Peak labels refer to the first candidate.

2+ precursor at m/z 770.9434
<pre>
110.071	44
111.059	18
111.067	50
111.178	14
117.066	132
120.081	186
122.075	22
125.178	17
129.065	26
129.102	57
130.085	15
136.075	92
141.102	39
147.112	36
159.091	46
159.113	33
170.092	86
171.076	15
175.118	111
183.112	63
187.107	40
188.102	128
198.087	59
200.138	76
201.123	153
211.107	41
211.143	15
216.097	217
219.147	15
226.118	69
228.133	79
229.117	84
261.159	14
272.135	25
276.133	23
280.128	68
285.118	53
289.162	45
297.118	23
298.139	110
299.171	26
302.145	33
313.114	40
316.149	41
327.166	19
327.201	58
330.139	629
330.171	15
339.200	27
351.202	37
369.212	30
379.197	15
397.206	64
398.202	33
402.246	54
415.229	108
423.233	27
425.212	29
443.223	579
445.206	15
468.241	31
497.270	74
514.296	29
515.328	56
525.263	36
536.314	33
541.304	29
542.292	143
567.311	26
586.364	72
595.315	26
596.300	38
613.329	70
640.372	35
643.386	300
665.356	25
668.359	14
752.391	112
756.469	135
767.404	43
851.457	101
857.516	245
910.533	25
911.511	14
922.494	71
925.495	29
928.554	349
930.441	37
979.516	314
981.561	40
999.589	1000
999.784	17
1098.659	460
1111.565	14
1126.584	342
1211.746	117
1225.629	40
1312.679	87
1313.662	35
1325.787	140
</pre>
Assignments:
147.11: y1+ +K
756.47: y6+
1098.66: y9+ +QTL
1211.75: y10+ +I
1325.79: y11+ +N
216.10: b2+ +QS
330.14: b3+ +N
443.22: b4+ +I
129.10: y1-H2O+
130.09: y1-NH3+
198.09: b2-H2O+
313.11: b3-NH3+
425.21: b4-H2O+
767.40: b7-H2O+
188.10: a2+
302.15: a3+
415.23: a4+
Peptide matches:
1. QSNIQTLDRPIKK (85%)
Calculated monoisotopic mass: 1539.8733 Da
Precursor mass error: -0.7 ppm
Share of listed intensity explained: 31%
Backbone bonds with an ion: 5 of 12
Source protein: BTB/POZ domain-containing protein KCTD16 (Kctd16, Q5DTY9)
Residues: 335-347
Species: Mus musculus
Neutral mass: 1539.872 Da
Looks chimeric with: EVSVFGAVSELFTR/2 at m/z 770.90, with y1+ 175.12, b2+ 229.12, b3+ 316.15, y3+ 423.23, y4+ 536.31, y5+ 665.36, y6+ 752.39, y7+ 851.46, y8+ 922.49, y9+ 979.52, y10+ 1126.58, y12+ 1312.68

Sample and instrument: The sample was prepared from Mus musculus. Experimental condition: genotype: wild type. Protease: trypsin. Mass spectrometer: Q Exactive Plus. Fragmentation method: HCD.